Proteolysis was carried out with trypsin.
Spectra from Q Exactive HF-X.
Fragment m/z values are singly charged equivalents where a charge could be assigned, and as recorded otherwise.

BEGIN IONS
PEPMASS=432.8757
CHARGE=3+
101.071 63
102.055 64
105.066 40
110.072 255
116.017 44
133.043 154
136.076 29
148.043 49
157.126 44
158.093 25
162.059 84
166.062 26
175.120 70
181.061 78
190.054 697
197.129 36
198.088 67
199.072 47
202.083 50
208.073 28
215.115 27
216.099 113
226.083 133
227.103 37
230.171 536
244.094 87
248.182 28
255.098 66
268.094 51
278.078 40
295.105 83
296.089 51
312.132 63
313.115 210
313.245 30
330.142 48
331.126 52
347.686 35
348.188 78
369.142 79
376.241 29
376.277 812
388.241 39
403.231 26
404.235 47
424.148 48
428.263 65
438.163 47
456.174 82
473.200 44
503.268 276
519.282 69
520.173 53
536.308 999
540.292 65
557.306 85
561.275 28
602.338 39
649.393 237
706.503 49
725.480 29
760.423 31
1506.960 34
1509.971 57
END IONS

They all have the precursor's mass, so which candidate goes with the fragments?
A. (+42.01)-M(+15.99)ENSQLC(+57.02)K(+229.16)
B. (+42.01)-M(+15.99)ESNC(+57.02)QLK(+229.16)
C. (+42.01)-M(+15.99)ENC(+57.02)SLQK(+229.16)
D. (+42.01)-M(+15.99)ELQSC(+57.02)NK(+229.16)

Pick A, (+42.01)-M(+15.99)ENSQLC(+57.02)K(+229.16). Ion matches (b and y): 5 for A, 3 for B, 2 for C and 2 for D.

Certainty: very high, 99%
Matched peaks: 536.308 = y2 | 376.277 = y1 | 190.054 = b1 | 230.171 = cleaved tag | 649.393 = y3 | 313.115 = int ENS-H2O | 133.043 = immonium C(cam) | 226.083 = int EN-H2O | 216.099 = int SQ | 244.094 = int EN | 162.059 = a1 | 456.174 = b4-CH4SO | 369.142 = b3-CH4SO | 519.282 = y2-NH3 | 198.088 = int SQ-H2O | 255.098 = b2-CH4SO | 102.055 = immonium E | 101.071 = immonium Q | 312.132 = int NSQ-H2O | 520.173 = b4 | 331.126 = int ENS | 202.083 = int NS | 330.142 = int NSQ | 760.423 = y4-NH3